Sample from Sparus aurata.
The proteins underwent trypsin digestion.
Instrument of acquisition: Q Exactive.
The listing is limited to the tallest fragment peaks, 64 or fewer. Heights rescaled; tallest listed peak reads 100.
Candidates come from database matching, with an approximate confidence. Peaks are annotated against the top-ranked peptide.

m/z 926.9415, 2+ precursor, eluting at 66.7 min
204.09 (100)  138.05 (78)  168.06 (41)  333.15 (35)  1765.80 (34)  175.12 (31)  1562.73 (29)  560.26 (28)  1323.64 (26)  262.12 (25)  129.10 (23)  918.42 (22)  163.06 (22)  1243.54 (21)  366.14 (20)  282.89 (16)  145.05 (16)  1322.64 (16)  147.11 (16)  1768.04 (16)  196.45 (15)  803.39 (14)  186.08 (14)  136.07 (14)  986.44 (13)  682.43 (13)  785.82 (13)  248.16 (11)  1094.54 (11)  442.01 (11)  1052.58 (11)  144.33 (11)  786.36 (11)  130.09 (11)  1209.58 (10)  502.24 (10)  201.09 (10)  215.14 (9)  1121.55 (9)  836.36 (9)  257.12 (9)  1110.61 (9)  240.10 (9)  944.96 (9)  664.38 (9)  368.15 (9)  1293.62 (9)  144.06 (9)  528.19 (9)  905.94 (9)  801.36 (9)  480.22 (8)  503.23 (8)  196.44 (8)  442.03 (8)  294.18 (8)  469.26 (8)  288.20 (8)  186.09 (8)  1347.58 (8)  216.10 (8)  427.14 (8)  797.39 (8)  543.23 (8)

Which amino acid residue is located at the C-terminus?
The residue is arginine (R).

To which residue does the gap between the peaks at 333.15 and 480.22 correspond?
It works out to 147.07, which fits phenylalanine (F) (residue mass 147.07).

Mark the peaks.
175.12 is y1, 262.12 is b2, 333.15 is b3, 480.22 is b4, 502.24 is y8++, 543.23 is y4-NH3, 560.26 is y4, 786.36 is y6-NH3, 803.39 is y6, 918.42 is precursor-NH3++, 986.44 is y8-NH3, 1243.54 is y10-NH3, 1293.62 is b11

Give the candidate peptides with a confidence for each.
  FNAFIQEAESRPQC[Carbamidomethyl]R	99%

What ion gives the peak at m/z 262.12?
The ion b2 gives the peak at m/z 262.12; it corresponds to the first 2 residues (FN), charge 1+.

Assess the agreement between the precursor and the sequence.
By calculation the m/z is 926.9416, which means an error of -0.1 ppm.

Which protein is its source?
Rho guanine nucleotide exchange factor (GEF) 1 (arhgef1, A0A671WCT3), residues 685 to 699.